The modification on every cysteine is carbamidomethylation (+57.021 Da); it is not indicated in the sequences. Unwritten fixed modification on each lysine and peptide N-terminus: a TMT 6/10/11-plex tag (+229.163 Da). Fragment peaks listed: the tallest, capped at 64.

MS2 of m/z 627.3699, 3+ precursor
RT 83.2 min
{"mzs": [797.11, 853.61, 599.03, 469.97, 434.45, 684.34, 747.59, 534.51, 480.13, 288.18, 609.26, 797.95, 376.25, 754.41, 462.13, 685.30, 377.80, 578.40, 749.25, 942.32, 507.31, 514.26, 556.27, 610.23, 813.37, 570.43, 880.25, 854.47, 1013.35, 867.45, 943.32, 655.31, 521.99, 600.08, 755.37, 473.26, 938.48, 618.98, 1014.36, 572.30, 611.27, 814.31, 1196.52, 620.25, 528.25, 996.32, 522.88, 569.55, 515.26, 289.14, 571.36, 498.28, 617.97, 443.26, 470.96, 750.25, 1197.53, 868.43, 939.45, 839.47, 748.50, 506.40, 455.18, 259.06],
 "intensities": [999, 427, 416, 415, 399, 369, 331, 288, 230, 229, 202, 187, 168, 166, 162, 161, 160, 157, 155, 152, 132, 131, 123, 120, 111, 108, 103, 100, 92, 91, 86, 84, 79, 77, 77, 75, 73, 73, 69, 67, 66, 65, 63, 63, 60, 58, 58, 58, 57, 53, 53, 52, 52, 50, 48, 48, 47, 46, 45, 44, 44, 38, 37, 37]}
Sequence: no confident match
Precursor neutral mass: 1879.088 Da

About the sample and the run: The study's record names Homo sapiens and Bos taurus. Conditions of this sample: strain: MM.1S; material: cells. Proteolysis was carried out with trypsin. The instrument in this experiment was Orbitrap Fusion Lumos; ions were fragmented by CID. Low-resolution MS/MS; allow 0.5 m/z on fragment masses.